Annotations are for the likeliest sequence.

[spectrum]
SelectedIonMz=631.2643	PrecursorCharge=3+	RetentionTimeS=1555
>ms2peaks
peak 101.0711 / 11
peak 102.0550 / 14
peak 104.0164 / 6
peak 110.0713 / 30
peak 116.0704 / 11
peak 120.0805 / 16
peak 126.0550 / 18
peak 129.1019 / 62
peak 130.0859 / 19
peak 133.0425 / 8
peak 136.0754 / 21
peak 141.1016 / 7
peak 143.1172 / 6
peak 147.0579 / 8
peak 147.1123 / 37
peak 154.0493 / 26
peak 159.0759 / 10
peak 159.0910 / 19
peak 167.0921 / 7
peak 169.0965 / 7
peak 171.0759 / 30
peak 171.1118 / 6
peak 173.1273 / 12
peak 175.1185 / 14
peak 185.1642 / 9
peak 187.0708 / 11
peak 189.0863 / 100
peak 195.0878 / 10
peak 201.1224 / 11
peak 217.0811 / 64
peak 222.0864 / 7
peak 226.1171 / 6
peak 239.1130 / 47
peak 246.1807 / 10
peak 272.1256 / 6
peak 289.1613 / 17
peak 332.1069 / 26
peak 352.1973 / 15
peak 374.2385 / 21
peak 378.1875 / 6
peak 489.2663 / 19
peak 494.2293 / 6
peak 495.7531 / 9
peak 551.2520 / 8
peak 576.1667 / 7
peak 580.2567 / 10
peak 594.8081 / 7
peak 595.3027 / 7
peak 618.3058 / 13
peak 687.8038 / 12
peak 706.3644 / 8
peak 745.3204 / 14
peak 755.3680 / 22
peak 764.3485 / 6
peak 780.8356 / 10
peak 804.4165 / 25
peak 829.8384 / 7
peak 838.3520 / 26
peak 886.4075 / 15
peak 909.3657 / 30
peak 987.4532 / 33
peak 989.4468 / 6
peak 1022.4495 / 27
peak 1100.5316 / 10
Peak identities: 102.0550 -> imm(E) | 110.0713 -> imm(H) | 129.1019 -> y1-H2O | 130.0859 -> y1-NH3 | 133.0425 -> imm(C(cam)) | 143.1172 -> internal AV-CO | 147.1123 -> y1 | 159.0759 -> internal DA-CO | 171.1118 -> internal AV | 187.0708 -> internal DA | 189.0863 -> a2 | 217.0811 -> b2 | 246.1807 -> y2 | 332.1069 -> b3 | 374.2385 -> y4 | 378.1875 -> y7^2+ | 489.2663 -> y5 | 494.2293 -> y9^2+ | 618.3058 -> y6 | 687.8038 -> y12^2+ | 745.3204 -> y13^2+ | 755.3680 -> y7 | 780.8356 -> y14^2+ | 829.8384 -> y15-NH3^2+ | 838.3520 -> y15^2+ | 886.4075 -> y8 | 987.4532 -> y9 | 1100.5316 -> y10
Peptide call: SEDADNC(cam)ITMHEN(deam)GAVK
Probability correct: 99%
Next best: n/a
Chemical formula: C74H118N22O32S2
Theoretical neutral mass: 1890.7724 Da
Mass error: -0.7 ppm
Explained intensity: 56%
Protein's organism: Homo sapiens
Measured neutral mass: 1890.771 Da

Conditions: Source species: Homo sapiens. MS2 fragmentation method: HCD.